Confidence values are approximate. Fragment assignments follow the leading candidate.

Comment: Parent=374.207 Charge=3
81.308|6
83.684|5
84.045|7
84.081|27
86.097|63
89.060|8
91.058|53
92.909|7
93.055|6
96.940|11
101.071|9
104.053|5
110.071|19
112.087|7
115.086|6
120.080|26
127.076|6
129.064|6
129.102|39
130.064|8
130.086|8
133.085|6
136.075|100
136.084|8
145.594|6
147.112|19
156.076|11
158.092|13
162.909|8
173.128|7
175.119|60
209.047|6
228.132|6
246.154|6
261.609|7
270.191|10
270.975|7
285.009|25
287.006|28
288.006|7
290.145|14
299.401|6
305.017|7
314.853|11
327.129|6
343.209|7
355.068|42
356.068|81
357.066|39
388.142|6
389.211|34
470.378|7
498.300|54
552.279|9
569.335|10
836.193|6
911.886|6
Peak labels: 136.075 = imm. Y, 86.097 = imm. L/I, 175.119 = y1, 498.300 = b4, 389.211 = y3, 290.145 = y2, 158.092 = y1-NH3, 270.191 = b2, 569.335 = b5, 552.279 = y4, 112.087 = imm. R-NH3
Hits:
- RLLDAYVDR - 0.99
Formula: C49H81N15O15 | Backbone bonds with an ion: 6 of 8 | Residues whose order the peaks leave open: R1-L2, L3-D4

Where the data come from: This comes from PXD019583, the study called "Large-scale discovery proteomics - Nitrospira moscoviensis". The specimen is from Nitrospira moscoviensis. Sample conditions: run type: fraction series; strain: M-1; genome: NZ_CP011801.1; material: cells; medium: NOB mineral salts medium with nitrite; setting: membrane bioreactor, steady state; extract: soluble protein fraction, high pH reversed-phase fractionated; fraction: high pH fraction 3. The peptides result from digestion with trypsin. Acquisition instrument: Q Exactive.